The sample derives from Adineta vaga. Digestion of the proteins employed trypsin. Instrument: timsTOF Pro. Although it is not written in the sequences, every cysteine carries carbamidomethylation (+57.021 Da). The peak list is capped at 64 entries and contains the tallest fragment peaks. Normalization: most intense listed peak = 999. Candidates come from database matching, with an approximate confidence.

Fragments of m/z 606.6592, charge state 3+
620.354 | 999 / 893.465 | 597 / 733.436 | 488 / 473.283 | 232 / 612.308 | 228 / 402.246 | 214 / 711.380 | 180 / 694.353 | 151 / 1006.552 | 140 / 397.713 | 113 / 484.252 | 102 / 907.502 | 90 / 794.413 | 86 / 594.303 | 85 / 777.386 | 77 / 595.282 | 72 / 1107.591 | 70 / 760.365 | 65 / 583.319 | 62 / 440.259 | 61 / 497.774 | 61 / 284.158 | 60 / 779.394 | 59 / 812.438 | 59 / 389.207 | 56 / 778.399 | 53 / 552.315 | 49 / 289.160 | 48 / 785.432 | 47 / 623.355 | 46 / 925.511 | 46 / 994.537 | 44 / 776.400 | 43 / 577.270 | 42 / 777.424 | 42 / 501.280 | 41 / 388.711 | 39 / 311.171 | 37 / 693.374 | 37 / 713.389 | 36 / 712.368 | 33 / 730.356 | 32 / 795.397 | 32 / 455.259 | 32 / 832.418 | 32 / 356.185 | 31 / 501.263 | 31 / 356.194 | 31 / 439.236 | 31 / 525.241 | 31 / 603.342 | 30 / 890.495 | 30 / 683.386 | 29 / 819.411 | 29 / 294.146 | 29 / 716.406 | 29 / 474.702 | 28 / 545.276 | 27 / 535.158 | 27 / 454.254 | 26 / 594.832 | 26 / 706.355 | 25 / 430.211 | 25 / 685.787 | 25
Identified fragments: 289.160 -> y(2); 402.246 -> y(3); 473.283 -> y(4); 620.354 -> y(5); 733.436 -> y(6); 893.465 -> y(7); 1006.552 -> y(8); 1107.591 -> y(9); 356.194 -> b(3); 484.252 -> b(4); 612.308 -> b(5); 711.380 -> b(6); 925.511 -> b(8); 716.406 -> y(6)-NH3; 594.832 -> y(10)-H2O 2+; 594.303 -> b(5)-H2O; 595.282 -> b(5)-NH3; 693.374 -> b(6)-H2O; 694.353 -> b(6)-NH3; 794.413 -> b(7)-H2O; 795.397 -> b(7)-NH3; 907.502 -> b(8)-H2O; 683.386 -> a(6)
Possible identities:
1) QNIQQVTLCIFALNR [99%]
Chemical formula: C79H132N24O23S
Calculated monoisotopic mass: 1816.9618 Da
Observed mass: 1816.956 Da